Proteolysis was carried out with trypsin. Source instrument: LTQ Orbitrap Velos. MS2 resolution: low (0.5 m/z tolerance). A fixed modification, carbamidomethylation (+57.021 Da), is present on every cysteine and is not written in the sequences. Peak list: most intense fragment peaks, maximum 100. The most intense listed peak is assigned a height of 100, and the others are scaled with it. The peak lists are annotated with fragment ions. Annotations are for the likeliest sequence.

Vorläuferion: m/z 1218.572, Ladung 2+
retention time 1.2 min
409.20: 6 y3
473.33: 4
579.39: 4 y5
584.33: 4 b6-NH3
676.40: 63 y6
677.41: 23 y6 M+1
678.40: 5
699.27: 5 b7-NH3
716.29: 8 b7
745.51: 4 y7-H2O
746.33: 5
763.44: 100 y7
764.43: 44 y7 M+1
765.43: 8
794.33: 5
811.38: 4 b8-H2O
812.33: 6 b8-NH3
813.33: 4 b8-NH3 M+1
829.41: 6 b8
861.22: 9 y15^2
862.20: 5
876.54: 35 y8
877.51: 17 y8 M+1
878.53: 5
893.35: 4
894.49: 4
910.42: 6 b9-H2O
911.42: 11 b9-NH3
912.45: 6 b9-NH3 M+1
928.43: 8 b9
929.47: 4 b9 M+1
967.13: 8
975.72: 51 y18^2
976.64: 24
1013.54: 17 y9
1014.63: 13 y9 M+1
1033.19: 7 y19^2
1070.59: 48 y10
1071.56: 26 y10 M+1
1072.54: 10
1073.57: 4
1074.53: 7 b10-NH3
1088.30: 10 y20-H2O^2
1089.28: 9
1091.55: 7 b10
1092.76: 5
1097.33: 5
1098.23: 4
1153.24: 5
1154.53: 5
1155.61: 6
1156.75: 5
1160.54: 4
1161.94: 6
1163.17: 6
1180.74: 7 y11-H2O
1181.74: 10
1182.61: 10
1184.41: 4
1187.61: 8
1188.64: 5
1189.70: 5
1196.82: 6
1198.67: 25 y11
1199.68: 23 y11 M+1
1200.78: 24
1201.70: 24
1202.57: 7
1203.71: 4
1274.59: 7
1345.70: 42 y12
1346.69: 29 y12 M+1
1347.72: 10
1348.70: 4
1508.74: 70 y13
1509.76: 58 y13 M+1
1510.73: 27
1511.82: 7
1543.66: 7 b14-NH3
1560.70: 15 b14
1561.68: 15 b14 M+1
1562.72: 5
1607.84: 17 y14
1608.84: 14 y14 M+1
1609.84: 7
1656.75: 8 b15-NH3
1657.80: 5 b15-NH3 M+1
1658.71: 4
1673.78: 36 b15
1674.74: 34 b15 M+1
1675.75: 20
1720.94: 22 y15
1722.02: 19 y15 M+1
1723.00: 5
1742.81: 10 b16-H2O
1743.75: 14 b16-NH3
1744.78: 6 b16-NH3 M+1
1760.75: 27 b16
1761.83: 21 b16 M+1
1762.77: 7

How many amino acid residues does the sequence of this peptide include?
Peptide length = 22 residues.

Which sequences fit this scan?
NEQDGGDLVYFQGHISPGIYAR, almost certain, 99%

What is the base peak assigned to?
The identity of the m/z 763.44 peak is y7: the last 7 residues (SPGIYAR), charge 1+.

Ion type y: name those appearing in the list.
y3, y5, y6, y7, y8, y9, y10, y11, y12, y13, y14, y15, y18 and y19.